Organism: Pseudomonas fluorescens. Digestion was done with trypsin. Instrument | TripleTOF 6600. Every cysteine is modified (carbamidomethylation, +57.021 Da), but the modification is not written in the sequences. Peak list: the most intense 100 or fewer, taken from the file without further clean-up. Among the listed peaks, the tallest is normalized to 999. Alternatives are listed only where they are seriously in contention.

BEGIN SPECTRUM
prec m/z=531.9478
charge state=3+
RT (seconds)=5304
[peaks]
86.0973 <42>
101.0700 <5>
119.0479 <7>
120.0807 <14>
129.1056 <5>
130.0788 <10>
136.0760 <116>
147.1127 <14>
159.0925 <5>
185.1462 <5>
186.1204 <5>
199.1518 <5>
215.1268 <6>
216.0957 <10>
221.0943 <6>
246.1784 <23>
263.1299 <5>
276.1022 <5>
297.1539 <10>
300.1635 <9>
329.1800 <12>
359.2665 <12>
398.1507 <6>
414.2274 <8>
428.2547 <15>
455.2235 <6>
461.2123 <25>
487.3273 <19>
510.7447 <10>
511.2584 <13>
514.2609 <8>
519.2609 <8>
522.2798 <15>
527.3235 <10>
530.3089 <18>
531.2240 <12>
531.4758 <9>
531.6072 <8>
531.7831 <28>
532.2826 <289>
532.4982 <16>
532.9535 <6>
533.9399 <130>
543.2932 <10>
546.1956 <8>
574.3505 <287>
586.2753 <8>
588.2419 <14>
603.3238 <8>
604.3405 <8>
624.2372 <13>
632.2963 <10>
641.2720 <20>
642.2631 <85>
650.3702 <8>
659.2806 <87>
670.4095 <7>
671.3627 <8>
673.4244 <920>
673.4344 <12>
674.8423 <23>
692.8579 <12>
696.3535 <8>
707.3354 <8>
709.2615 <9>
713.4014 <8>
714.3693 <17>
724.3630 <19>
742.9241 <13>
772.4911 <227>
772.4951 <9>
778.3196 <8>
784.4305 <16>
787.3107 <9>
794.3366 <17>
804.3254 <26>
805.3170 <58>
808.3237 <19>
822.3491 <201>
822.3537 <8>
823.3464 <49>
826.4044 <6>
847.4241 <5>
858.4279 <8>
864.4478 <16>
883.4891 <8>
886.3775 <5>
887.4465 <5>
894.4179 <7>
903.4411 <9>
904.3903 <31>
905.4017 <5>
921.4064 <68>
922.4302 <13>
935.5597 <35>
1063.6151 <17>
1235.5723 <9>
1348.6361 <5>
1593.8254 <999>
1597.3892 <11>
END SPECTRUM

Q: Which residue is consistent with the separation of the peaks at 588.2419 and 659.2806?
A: A residue mass of 71.0371, that of alanine (A), matches the observed gap of 71.0387.

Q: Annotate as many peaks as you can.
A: 86.0973 immonium L/I | 101.0700 immonium Q | 136.0760 immonium Y | 147.1127 y1 | 216.0957 SQ internal | 246.1784 y2 | 329.1800 SQL internal | 359.2665 y3 | 487.3273 y4 | 574.3505 y5 | 588.2419 b6 | 641.2720 b7-18 | 642.2631 b7-17 | 659.2806 b7 | 673.4244 y6 | 674.8423 y13-18^2 | 772.4911 y7 | 804.3254 b8-18 | 805.3170 b8-17 | 822.3491 b8 | 823.3464 b8 isotope | 904.3903 b9-17 | 905.4017 b9-17 isotope | 921.4064 b9 | 935.5597 y8 | 1063.6151 y10 | 1235.5723 b12 | 1348.6361 b13 | 1593.8254 prec

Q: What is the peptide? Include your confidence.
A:
* LNDGMGAYVVSQLVK (99%)

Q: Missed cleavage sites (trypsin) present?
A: None present.

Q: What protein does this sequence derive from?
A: WbpA protein (wbpA, A0A0D0TIM0), residues 289 to 303.

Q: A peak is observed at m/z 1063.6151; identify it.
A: m/z 1063.6151 is identified as y10, representing the last 10 residues (GAYVVSQLVK), charge 1+.

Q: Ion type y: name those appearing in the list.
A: y1, y2, y3, y4, y5, y6, y7, y8 and y10.